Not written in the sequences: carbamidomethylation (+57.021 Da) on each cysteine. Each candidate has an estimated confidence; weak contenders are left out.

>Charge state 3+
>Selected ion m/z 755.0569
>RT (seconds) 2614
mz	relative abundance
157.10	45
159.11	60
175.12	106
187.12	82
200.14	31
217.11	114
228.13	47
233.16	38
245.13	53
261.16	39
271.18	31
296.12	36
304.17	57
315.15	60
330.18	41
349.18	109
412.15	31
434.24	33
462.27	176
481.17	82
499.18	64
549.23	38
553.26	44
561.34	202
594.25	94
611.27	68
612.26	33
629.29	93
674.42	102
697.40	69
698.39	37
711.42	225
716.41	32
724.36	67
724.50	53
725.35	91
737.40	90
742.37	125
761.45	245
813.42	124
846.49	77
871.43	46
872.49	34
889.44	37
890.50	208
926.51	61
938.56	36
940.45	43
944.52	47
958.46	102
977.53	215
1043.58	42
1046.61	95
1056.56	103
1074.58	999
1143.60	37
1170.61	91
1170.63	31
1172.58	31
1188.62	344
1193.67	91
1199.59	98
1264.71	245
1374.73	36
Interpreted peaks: {"175.12": "y1", "349.18": "y3", "462.27": "y4", "561.34": "y5", "674.42": "y6", "761.45": "y7", "890.50": "y8", "977.53": "y9", "1074.58": "y10", "1188.62": "y11", "1374.73": "y13", "629.29": "b6", "742.37": "b7", "889.44": "b8", "872.49": "y8-H2O", "1056.56": "y10-H2O", "1170.61": "y11-H2O", "412.15": "b4-NH3", "499.18": "b5-NH3", "611.27": "b6-H2O", "612.26": "b6-NH3", "724.36": "b7-H2O", "725.35": "b7-NH3", "871.43": "b8-H2O", "958.46": "b9-H2O", "233.16": "int LF-CO", "261.16": "int LF"}
Top hit: QGENSLLFSVNPSESLVLSSR
How sure: confident
Could also be: none in contention
Modified residues: none
Molecular formula: C97H159N27O35
Precursor mass error: -0.1 ppm
Cleavages seen: 13 of 20
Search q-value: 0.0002
Neutral mass: 2262.149 Da
Order not fixed by the main ion series: Q1-L6, S9-V10

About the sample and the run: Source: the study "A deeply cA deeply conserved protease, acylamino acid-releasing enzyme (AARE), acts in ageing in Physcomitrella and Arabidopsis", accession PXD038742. Protonema extracts; anti-GFP (GFP-Trap) immunoprecipitation of Citrine-tagged AARE; SDS-PAGE band excision or on-bead trypsin digestion, C18 StageTips; nanoLC-MS/MS on Orbitrap Q Exactive Plus; Mascot and MaxQuant label-free quantification. Peptides were generated by digestion with trypsin.